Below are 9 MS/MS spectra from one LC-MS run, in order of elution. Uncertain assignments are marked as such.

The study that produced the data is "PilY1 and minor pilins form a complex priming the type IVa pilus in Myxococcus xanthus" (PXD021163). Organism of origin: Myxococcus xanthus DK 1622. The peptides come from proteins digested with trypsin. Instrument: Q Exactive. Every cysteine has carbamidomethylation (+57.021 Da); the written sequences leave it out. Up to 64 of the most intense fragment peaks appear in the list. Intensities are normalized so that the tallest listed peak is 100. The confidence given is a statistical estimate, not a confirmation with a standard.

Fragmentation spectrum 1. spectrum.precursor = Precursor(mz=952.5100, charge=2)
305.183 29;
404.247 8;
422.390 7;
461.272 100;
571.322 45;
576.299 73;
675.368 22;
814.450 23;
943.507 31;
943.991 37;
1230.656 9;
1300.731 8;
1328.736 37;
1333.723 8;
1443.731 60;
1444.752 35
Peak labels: 305.183 is y(3) +GTK, 404.247 is y(4) +V, 461.272 is y(5) +G, 576.299 is y(6) +D, 675.368 is y(7) +V, 571.322 is b(5), 814.450 is b(7) +KD, 1328.736 is b(12), 1443.731 is b(13) +D, 1300.731 is a(12), 943.507 is prec-H2O 2+, 943.991 is prec-NH3 2+
Leading candidate: RVTVDKDNTTVVDGVGTK (prob. 90%)
Calculated mass: 1903.0011 Da | Error: +2.3 ppm | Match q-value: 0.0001 | From protein: Chaperonin GroEL 1 (groEL1, Q1D3Y5)

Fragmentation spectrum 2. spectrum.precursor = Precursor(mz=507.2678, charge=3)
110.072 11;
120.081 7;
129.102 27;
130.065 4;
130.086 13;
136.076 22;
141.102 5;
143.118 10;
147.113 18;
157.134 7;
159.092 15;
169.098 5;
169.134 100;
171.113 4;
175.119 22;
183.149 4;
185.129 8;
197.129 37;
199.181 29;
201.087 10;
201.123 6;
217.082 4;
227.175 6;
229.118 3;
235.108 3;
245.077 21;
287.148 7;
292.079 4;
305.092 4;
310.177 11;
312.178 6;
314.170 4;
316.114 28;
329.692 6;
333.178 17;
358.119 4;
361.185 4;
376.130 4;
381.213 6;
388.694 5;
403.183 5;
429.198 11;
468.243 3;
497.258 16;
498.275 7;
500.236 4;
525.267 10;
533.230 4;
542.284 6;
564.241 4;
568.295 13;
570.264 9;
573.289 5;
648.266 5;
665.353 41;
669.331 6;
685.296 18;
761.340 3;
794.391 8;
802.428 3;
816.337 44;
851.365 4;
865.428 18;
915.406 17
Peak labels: 175.119 is y(1) +R, 312.178 is y(2) +H, 497.258 is y(5) +GGA, 568.295 is y(6) +A, 665.353 is y(7) +P, 333.178 is y(7) 2+, 794.391 is y(8) +E, 865.428 is y(9) +A, 227.175 is b(2) +II, 542.284 is b(5) +DEA, 388.694 is y(8)-H2O 2+, 199.181 is a(2), 314.170 is int EAI, 316.114 is int DEA, 429.198 is int IDEA, 110.072 is H immonium
Leading candidate: IIDEAIAEPAGGAHR (prob. 99%)
Calculated mass: 1518.7791 Da | Error: +1.7 ppm | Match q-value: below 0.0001 | From protein: Acetyl-coenzyme A carboxylase carboxyl transferase subunit alpha (accA, Q1D555)
Probable second peptide in the scan: RDYETWVEEHR, charge 3, m/z 507.24; its peaks: 564.241 is b(4), 570.264 is y(4), 669.331 is y(5), 851.365 is b(6)

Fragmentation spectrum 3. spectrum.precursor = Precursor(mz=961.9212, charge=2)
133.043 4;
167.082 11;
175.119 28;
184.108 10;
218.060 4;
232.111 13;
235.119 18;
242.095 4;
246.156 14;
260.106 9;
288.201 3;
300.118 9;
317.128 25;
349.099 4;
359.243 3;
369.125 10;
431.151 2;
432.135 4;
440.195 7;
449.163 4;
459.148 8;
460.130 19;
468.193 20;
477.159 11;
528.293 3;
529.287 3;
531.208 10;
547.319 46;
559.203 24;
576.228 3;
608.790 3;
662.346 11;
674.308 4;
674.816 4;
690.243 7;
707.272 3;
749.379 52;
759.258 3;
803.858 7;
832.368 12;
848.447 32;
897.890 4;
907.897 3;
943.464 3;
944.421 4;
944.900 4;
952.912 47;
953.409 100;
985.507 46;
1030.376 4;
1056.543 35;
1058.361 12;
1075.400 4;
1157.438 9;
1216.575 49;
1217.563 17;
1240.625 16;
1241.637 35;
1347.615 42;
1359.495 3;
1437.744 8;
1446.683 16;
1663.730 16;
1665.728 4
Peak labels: 175.119 is y(1) +R, 246.156 is y(2) +A, 359.243 is y(3) +I, 547.319 is y(5) +ST, 662.346 is y(6) +D, 749.379 is y(7) +S, 848.447 is y(8) +V, 985.507 is y(9) +H, 1056.543 is y(10) +A, 1216.575 is y(11) +C, 608.790 is y(11) 2+, 1347.615 is y(12) +M, 674.308 is y(12) 2+, 1446.683 is y(13) +V, 803.858 is y(14) 2+ +C, 1663.730 is y(15) +G, 832.368 is y(15) 2+, 897.890 is y(16) 2+ +M, 260.106 is b(2) +QM, 317.128 is b(3) +G, 477.159 is b(4) +C, 576.228 is b(5) +V, 707.272 is b(6) +M, 1075.400 is b(9) +CAH, 242.095 is b(2)-H2O, 459.148 is b(4)-H2O, 460.130 is b(4)-NH3, 559.203 is b(5)-NH3, 690.243 is b(6)-NH3, 1058.361 is b(9)-NH3, 1157.438 is b(10)-NH3, 1359.495 is b(12)-NH3, 232.111 is a(2), 449.163 is a(4), 952.912 is prec-H2O 2+, 953.409 is prec-NH3 2+, 218.060 is int GC, 349.099 is int MGC, 133.043 is C(cam) immonium, 674.816 is y(12) 2+ isotope
Leading candidate: QMGCVMCAHVSDSTIAR (prob. 99%)
Calculated mass: 1921.8267 Da | Error: +0.6 ppm | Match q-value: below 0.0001 | From protein: STAS domain-containing protein (MXAN_0670, Q1DEI5)

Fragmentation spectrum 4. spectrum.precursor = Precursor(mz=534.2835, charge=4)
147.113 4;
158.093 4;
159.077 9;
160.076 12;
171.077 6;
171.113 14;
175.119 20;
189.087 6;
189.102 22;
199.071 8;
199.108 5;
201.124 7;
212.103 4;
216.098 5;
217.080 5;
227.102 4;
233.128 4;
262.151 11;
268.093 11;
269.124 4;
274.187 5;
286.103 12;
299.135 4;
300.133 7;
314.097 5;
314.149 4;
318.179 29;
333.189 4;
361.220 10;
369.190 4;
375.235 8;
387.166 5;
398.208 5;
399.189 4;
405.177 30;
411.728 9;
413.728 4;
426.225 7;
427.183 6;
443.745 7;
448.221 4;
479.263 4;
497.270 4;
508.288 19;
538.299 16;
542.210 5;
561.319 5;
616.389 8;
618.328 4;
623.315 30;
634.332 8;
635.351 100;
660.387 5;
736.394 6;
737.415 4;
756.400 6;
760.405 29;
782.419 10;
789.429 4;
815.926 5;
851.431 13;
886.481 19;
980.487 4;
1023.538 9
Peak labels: 175.119 is y(1) +R, 189.102 is y(3) 2+ +AM, 561.319 is y(5) +LA, 660.387 is y(6) +V, 789.429 is y(7) +E, 886.481 is y(8) +P, 443.745 is y(8) 2+, 1023.538 is y(9) +H, 760.405 is y(14) 2+, 171.113 is b(2) +AV, 158.093 is y(1)-NH3, 815.926 is y(15)-NH3 2+, 216.098 is int SAG, 497.270 is int PGDKV, 634.332 is int PGDKVH
Leading candidate: AVSAGTQPGDKVHPEVLAAMR (prob. 90%)
Calculated mass: 2133.1001 Da | Error: +2.3 ppm | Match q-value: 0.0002 | From protein: Arsenate reductase (MXAN_0575, Q1DET0)

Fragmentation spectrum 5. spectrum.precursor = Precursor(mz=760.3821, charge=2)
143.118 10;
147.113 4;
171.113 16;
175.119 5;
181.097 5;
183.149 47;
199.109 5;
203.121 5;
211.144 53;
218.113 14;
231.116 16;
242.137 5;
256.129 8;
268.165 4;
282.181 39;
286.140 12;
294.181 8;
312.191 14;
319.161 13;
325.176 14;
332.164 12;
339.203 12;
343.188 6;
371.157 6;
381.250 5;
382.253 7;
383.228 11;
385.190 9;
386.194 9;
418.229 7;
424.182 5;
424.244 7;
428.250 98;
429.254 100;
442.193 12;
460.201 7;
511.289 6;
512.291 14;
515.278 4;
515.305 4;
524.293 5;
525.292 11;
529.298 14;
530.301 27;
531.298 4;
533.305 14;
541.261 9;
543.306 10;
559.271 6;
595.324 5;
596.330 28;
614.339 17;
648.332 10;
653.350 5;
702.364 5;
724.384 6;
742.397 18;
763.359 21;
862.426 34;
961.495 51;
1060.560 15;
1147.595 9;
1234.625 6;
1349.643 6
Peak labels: 175.119 is y(1) +R, 533.305 is y(5), 648.332 is y(6) +D, 763.359 is y(7) +D, 862.426 is y(8) +V, 961.495 is y(9) +V, 1060.560 is y(10) +V, 1147.595 is y(11) +S, 1234.625 is y(12) +S, 1349.643 is y(13) +D, 171.113 is b(2) +VA, 286.140 is b(3) +D, 460.201 is b(5) +SS, 559.271 is b(6) +V, 442.193 is b(5)-H2O, 541.261 is b(6)-H2O, 143.118 is a(2)
Leading candidate: VADSSVVVDDSITGR (prob. 99%)
Calculated mass: 1518.7526 Da | Error: -1.9 ppm | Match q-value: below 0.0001 | From protein: Serine/threonine protein kinase (MXAN_4700, Q1D3A7)

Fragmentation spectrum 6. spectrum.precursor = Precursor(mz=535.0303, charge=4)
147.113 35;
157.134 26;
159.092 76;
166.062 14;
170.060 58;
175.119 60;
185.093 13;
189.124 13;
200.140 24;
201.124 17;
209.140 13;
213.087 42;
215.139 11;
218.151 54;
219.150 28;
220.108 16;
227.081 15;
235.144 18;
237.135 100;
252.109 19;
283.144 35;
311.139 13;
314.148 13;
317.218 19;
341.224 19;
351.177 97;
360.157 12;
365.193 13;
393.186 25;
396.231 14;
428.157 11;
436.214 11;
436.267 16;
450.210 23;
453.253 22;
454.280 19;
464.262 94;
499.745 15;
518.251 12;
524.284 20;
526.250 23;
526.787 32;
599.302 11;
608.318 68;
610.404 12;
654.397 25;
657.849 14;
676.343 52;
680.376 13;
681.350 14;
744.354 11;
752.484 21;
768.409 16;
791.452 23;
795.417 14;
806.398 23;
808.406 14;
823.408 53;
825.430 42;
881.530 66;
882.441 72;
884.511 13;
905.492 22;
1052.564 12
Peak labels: 147.113 is y(1) +K, 218.151 is y(2) +A, 317.218 is y(3) +V, 454.280 is y(4) +H, 654.397 is y(6) +SI, 791.452 is y(7) +H, 396.231 is y(7) 2+, 905.492 is y(8) +N, 453.253 is y(8) 2+, 1052.564 is y(9) +F, 526.787 is y(9) 2+, 608.318 is y(10) 2+ +Y, 657.849 is y(11) 2+ +V, 237.135 is b(2) +VH, 351.177 is b(3) +N, 464.262 is b(4) +L, 676.343 is b(6) +PD, 823.408 is b(7) +F, 200.140 is y(2)-H2O, 201.124 is y(2)-NH3, 436.267 is y(4)-H2O, 209.140 is a(2), 795.417 is a(7), 185.093 is int PD-CO, 213.087 is int PD, 252.109 is int HN, 283.144 is int YF-CO, 311.139 is int YF, 360.157 is int PDF, 365.193 is int HNL
Leading candidate: VHNLPDFVYFNHSIHVAK (prob. 99%)
Calculated mass: 2136.0905 Da | Error: +0.7 ppm | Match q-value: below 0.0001 | From protein: Cytochrome c (MXAN_6078, Q1CZG0)

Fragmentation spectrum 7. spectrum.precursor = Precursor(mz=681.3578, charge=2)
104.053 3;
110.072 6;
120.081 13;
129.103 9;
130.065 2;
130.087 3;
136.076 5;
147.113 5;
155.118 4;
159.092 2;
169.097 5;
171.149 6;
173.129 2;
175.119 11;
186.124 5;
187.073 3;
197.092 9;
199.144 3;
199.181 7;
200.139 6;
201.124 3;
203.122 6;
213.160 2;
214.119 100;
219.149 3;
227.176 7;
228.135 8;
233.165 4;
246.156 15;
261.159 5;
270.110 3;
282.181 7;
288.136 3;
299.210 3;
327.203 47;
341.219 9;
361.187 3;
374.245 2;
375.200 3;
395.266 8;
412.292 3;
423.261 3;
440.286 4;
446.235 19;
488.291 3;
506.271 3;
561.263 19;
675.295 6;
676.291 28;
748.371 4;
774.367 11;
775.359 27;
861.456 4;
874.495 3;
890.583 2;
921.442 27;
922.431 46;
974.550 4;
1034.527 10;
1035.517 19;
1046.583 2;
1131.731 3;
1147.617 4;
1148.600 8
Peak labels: 175.119 is y(1) +R, 874.495 is y(8), 1046.583 is y(10) +TA, 288.136 is a(2), 159.092 is W immonium
Leading candidate: EWTASAVSLELR (prob. 55%) or MSVAVVRGDAEAR at M+1 (prob. 5%) or other (prob. 40%)
The fragments do not clearly separate these candidates.

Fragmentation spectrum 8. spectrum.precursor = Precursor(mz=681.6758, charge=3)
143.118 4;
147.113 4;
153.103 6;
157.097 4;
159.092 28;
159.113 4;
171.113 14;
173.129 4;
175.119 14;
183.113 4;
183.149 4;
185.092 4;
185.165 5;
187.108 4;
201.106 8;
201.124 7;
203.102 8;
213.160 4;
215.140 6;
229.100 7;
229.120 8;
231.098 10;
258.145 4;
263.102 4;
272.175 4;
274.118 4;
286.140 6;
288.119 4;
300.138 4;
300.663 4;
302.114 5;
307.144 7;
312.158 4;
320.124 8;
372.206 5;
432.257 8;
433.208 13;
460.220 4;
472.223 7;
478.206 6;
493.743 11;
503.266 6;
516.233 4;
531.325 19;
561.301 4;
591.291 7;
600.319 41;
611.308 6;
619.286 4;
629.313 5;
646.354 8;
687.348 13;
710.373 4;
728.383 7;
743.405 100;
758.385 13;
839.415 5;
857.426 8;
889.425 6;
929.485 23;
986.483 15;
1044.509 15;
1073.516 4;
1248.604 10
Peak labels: 147.113 is y(1) +K, 307.144 is y(2) +C, 503.266 is y(4) +PV, 600.319 is y(5) +P, 300.663 is y(5) 2+, 687.348 is y(6) +S, 758.385 is y(7) +A, 889.425 is y(8) +M, 986.483 is y(9) +P, 493.743 is y(9) 2+, 1073.516 is y(10) +S, 231.098 is b(2) +TE, 288.119 is b(3) +G, 516.233 is b(5) +LD, 629.313 is b(6) +L, 728.383 is b(7) +V, 857.426 is b(8) +E, 611.308 is b(6)-H2O, 710.373 is b(7)-H2O, 839.415 is b(8)-H2O, 203.102 is a(2), 286.140 is int GLD, 300.138 is int PMA
Leading candidate: TEGLDLVEISPMASPPVCK (prob. 99%)
Calculated mass: 2042.0064 Da | Error: -0.4 ppm | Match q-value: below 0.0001 | From protein: Translation initiation factor IF-3 (infC, Q1DES4)

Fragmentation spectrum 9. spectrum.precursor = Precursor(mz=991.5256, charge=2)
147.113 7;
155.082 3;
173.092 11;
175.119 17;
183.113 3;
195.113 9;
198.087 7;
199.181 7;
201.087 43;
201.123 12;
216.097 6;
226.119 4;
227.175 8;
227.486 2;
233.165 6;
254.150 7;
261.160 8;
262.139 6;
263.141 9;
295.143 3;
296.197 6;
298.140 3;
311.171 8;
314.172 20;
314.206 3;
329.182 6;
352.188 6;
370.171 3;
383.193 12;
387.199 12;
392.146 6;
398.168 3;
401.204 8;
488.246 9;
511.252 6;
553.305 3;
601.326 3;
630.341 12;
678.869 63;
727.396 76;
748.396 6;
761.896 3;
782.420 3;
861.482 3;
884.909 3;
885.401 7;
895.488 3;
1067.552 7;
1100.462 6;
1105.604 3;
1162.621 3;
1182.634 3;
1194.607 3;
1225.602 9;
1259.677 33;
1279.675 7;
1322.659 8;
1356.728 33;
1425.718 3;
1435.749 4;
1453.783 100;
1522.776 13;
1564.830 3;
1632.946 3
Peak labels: 175.119 is y(1) +R, 387.199 is y(3) +PD, 488.246 is y(4) +T, 601.326 is y(5) +L, 748.396 is y(6) +F, 861.482 is y(7) +L, 1105.604 is y(9) +PF, 553.305 is y(9) 2+, 1162.621 is y(10) +G, 1259.677 is y(11) +P, 630.341 is y(11) 2+, 1356.728 is y(12) +P, 678.869 is y(12) 2+, 1453.783 is y(13) +P, 727.396 is y(13) 2+, 201.087 is b(2) +AE, 314.172 is b(3) +L, 401.204 is b(4) +S, 370.171 is y(3)-NH3, 782.420 is y(14)-H2O 2+, 383.193 is b(4)-H2O, 511.252 is b(5)-H2O, 173.092 is a(2), 155.082 is int PG, 183.113 is int LS-H2O, 195.113 is int PP, 198.087 is int SQ-H2O, 201.123 is int LS, 216.097 is int SQ, 226.119 is int QP, 233.165 is int FL-CO, 261.160 is int FL, 311.171 is int LSQ-H2O, 329.182 is int LSQ
Leading candidate: AELSQPPPGPFLFLTPDR (prob. 99%)
Calculated mass: 1981.0309 Da | Error: +2.9 ppm | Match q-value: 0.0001 | From protein: Chemotaxis protein CheW (cheW, Q1D8X1)